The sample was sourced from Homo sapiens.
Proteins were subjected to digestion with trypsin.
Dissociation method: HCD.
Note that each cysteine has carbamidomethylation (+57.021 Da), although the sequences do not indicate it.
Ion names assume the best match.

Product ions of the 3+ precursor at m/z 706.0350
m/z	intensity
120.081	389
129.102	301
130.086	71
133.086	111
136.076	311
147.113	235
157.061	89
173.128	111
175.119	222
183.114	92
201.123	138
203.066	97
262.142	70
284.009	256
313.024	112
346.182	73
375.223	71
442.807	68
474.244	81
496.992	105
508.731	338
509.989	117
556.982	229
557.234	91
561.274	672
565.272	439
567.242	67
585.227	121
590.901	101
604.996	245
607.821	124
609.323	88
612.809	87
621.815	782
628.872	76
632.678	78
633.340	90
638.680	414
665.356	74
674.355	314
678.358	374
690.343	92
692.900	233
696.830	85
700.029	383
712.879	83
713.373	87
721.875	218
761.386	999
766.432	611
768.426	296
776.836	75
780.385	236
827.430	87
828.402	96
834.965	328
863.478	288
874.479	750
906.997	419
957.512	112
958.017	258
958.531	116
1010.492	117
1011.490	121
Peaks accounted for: imm. F = 120.08, int(IS-CO) = 173.13, y1 = 175.12, int(IS-H2O) = 183.11, int(IS) = 201.12, b2 = 203.07, y3 = 346.18, y4 = 474.24, b9²⁺ = 508.73, a6 = 557.23, y5 = 561.27, b10²⁺ = 565.27, b6 = 585.23, y16³⁺ = 605.00, b11-H2O²⁺ = 612.81, b11²⁺ = 621.82, y11²⁺ = 628.87, y17³⁺ = 638.68, y6 = 674.36, b12²⁺ = 678.36, y12²⁺ = 692.90, p-H2O³⁺ = 700.03, b13-H2O²⁺ = 712.88, b13-NH3²⁺ = 713.37, b13²⁺ = 721.88, y7 = 761.39, y13²⁺ = 766.43, y14²⁺ = 834.97, y15²⁺ = 863.48, y8 = 874.48, y16²⁺ = 907.00, y17²⁺ = 957.51
Matches:
1. SDTSGHFQRLLISLSQGNR | near certain, 99%
Chemical formula: C89H146N30O30; Taxon: Homo sapiens